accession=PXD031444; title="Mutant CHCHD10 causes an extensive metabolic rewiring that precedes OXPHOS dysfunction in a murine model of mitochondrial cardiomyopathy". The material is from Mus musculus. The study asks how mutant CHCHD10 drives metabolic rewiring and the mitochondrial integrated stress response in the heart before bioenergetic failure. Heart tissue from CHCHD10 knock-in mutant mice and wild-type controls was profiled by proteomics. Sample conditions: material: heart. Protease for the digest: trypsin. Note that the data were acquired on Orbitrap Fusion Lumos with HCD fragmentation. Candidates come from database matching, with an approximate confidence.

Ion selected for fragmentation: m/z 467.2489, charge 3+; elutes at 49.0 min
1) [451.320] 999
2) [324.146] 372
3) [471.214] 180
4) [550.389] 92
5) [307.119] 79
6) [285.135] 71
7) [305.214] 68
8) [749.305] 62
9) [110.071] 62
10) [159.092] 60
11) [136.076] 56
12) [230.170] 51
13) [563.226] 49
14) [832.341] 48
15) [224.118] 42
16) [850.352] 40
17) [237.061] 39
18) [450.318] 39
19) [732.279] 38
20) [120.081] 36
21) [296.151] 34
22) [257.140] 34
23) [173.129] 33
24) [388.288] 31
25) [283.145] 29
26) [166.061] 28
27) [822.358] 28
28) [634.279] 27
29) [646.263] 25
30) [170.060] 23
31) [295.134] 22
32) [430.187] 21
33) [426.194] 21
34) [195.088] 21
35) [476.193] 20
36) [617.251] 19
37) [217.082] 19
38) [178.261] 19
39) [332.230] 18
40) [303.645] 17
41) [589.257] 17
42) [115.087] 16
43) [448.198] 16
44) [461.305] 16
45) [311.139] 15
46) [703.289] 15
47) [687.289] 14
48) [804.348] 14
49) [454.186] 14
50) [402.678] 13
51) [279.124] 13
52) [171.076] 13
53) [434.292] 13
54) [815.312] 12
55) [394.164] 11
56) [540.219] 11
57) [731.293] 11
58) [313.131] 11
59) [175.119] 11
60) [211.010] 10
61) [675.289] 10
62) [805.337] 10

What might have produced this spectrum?
1) WHFYDTVK[TMTpro], probability 99%

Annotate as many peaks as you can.
  110.071 immonium H
  120.081 immonium F
  136.076 immonium Y
  159.092 immonium W
  217.082 int DT
  257.140 int HF-CO
  283.145 int FY-CO
  285.135 int HF
  296.151 a2
  305.214 tag ion
  311.139 int FY
  324.146 b2
  434.292 y1-NH3
  448.198 int HFY
  451.320 y1
  471.214 b3
  550.389 y2
  563.226 int HFYD
  634.279 b4
  731.293 b5-H2O
  749.305 b5
  822.358 a6
  832.341 b6-H2O
  850.352 b6

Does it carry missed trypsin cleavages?
There are none.